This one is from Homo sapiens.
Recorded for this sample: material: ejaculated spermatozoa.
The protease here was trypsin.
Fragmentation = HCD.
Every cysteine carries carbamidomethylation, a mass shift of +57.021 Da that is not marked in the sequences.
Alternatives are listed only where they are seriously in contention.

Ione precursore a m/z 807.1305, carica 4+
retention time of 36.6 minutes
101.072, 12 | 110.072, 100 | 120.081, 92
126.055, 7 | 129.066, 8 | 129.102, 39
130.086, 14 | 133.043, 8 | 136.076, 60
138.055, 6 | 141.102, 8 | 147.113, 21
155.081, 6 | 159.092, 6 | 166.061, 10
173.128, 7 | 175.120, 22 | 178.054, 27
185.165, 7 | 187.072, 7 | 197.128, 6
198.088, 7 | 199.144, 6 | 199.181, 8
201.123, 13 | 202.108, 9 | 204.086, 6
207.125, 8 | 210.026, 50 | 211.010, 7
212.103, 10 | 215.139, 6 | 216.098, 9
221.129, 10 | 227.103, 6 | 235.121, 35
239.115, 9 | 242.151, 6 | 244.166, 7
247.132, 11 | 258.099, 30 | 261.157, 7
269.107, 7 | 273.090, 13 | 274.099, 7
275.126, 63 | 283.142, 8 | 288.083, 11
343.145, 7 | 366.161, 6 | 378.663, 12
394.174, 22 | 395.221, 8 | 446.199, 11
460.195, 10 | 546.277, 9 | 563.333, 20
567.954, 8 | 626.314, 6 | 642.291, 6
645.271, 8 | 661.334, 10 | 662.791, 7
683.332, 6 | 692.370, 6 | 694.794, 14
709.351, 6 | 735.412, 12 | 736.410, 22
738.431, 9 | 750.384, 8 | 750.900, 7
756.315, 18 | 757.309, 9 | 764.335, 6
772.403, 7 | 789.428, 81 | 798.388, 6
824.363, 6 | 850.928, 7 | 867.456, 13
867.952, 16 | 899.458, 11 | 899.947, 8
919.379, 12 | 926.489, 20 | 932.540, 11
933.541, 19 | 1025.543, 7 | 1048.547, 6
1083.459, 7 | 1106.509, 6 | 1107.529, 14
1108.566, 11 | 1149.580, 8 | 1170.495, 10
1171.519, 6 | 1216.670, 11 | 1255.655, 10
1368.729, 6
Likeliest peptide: HHHTDGAYFGTGFPHMLFM[+15.9949]VHPEYRPK
Assignment confidence: 50%
Alternative assignments: HHHTDGAYFGTGFPHM[+15.9949]LFMVHPEYRPK (prob. 45%)
The fragments leave the site open.
Protein: Casein kinase II subunit beta (CSNK2B, P67870) | Protein positions: 151-177 | Organism: Homo sapiens
Peak assignments (top candidate): internal GA-CO (101.072), Imm-H (110.072), Imm-F (120.081), internal GA (129.066), y1-H2O (129.102), y1-NH3 (130.086), Imm-Y (136.076), y1 (147.113), internal GTG-H2O (198.088), internal PH-CO (207.125), internal GTG (216.098), internal PE (227.103), internal PH (235.121), internal HT (239.115), y2 (244.166), a2 (247.132), internal HM (269.107), b2 (275.126), b6²⁺ (343.145), internal PHM (366.161), b7²⁺ (378.663), b3-H2O (394.174), y6²⁺ (395.221), b8²⁺ (460.195), y4 (563.333), internal PHMLF (626.314), y5 (692.370), b7 (756.315), y6-NH3 (772.403), y6 (789.428), y13²⁺ (850.928), y14-CH4SO²⁺ (867.456), y14-CH4SO²⁺ iso1 (867.952), y14²⁺ (899.458), b8 (919.379), y7 (926.489), y8 (1025.543), y10-CH4SO (1255.655)